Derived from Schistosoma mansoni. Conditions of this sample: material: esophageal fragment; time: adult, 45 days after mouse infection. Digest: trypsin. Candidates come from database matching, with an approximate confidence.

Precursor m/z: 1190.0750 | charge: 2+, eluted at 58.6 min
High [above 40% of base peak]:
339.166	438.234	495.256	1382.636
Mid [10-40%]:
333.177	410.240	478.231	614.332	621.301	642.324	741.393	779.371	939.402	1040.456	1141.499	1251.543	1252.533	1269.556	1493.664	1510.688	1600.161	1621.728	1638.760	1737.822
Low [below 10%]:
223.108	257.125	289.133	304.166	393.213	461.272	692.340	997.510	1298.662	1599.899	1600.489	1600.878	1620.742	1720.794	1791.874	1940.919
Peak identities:
- internal QQ, 257.125
- internal C(+57.02)K, 289.133
- internal VGF, 304.166
- y3, 333.177
- b3, 339.166
- a4, 410.240
- b4, 438.234
- y4, 461.272
- b5-NH3, 478.231
- b5, 495.256
- a6, 614.332
- y5, 621.301
- b6, 642.324
- y6, 692.340
- b7, 741.393
- y7, 779.371
- y8, 939.402
- b9, 997.510
- y9, 1040.456
- y10, 1141.499
- y11-H2O, 1251.543
- y11-NH3, 1252.533
- y11, 1269.556
- y12, 1382.636
- y13-NH3, 1493.664
- y13, 1510.688
- y14-H2O, 1620.742
- y14-NH3, 1621.728
- y14, 1638.760
- y15-NH3, 1720.794
- y15, 1737.822
Possible peptides:
1. (-17.03)-QLNVGFVQQIQTTC(+57.02)SAC(+57.02)KGEK, 99%
PTMs: cyclisation to pyroglutamate on the N-terminus, carbamidomethylation on C14 and carbamidomethylation on C17; Chemical formula: C100H163N29O34S2; Theoretical neutral mass: 2378.1359 Da; Precursor mass error: -0.2 ppm; Intensity explained: 91%; Cleavages seen: 16 of 20; Observed mass: 2378.135 Da; Order not fixed by the main ion series: Q1-N3, G19-K21